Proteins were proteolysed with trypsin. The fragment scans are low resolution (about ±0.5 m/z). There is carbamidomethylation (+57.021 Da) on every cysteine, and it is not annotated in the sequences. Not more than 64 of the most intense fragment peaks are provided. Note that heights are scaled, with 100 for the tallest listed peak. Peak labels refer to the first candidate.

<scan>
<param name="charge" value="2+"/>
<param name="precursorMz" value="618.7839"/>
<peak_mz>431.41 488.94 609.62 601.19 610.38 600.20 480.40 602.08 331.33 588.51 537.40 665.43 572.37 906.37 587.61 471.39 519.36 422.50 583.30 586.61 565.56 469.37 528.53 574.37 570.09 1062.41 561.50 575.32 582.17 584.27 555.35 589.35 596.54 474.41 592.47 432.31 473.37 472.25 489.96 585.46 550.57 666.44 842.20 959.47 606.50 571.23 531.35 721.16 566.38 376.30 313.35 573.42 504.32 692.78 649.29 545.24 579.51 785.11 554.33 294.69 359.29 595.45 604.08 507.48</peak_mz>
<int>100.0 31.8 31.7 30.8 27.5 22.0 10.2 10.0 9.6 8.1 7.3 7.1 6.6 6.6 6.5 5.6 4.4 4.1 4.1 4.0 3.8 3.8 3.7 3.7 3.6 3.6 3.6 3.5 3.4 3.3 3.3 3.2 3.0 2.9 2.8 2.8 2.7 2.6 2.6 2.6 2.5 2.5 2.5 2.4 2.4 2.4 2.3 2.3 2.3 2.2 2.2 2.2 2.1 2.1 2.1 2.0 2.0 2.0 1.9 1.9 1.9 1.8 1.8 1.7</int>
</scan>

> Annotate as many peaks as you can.
  331.33 y2
  588.51 y4
  431.41 y7^2+
  488.94 y8^2+
  376.30 b3
  649.29 b6
  906.37 b8
  1062.41 b9
  313.35 y2-H2O
  959.47 y8-NH3
  609.62 parent-H2O^2+
  589.35 y4 iso1

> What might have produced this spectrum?
YPDGSEQERR
Probability: 99%

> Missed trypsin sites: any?
1: after R9.

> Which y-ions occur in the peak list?
y2, y4, y7 and y8.

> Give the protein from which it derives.
Transglutaminase-like domain-containing protein (A0A8W8K4D7), residues 514 to 523 (not unique: other genes encoding it, 3).